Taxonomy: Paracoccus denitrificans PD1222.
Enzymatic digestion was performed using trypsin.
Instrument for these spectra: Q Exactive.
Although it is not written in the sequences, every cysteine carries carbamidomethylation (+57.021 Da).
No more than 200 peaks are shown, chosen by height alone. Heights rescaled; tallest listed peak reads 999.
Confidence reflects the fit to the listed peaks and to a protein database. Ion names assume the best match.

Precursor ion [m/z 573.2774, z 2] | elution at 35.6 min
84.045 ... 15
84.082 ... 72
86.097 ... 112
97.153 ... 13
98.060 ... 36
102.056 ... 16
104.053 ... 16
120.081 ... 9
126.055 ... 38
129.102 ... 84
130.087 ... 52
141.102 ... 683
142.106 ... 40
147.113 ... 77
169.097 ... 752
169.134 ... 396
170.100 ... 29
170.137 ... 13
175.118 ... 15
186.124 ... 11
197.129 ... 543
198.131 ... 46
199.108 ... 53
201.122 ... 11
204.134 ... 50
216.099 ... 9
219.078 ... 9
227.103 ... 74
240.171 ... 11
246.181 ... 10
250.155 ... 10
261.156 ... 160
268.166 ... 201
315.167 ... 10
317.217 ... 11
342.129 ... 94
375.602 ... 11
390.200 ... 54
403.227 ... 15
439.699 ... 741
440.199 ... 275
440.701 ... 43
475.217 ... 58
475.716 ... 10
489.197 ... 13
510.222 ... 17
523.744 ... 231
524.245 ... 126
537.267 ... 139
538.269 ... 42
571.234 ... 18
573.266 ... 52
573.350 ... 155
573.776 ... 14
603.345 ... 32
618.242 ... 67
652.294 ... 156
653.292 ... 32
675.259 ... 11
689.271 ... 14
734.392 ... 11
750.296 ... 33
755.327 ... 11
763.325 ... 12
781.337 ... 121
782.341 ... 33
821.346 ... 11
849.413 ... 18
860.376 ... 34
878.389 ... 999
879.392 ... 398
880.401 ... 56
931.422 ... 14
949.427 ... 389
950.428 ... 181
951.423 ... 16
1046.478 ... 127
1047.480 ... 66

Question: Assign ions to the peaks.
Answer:
mz,ion
147.11,y1 +K
204.13,y2 +G
261.16,y3 +G
390.20,y4 +E
537.27,y5 +F
652.29,y6 +D
781.34,y7 +E
878.39,y8 +P
439.70,y8^2
949.43,y9 +A
475.22,y9^2
1046.48,y10 +P
523.74,y10^2
197.13,b2 +VP
268.17,b3 +A
129.10,y1-H2O
130.09,y1-NH3
186.12,y2-H2O
763.33,y7-H2O
860.38,y8-H2O
931.42,y9-H2O
250.16,b3-H2O
169.13,a2
240.17,a3
141.10,PA-CO internal
169.10,PA internal
199.11,PE-CO internal
227.10,PE internal
342.13,PED internal
489.20,PEDF internal
510.22,PAPED internal
618.24,PEDFE internal
675.26,PEDFEG internal
84.05,imm E-H2O
84.08,imm K-NH3
102.06,imm E
120.08,imm F
142.11,PA-CO internal iso1
170.10,PA internal iso1
170.14,a2 iso1
198.13,b2 iso1
440.20,y8^2 iso1
440.70,y8^2 iso2
475.72,y9^2 iso1
524.25,y10^2 iso1
538.27,y5 iso1
653.29,y6 iso1
782.34,y7 iso1
879.39,y8 iso1
880.40,y8 iso2
950.43,y9 iso1
951.42,y9 iso2
1047.48,y10 iso1

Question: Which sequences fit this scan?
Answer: {"VPAPEDFEGGK": "99%"}

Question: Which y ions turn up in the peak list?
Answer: y1, y2, y3, y4, y5, y6, y7, y8, y9 and y10.

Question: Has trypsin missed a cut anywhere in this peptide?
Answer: No, none.

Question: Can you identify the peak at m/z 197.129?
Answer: m/z 197.129: b2, the first 2 residues (VP), charge 1+.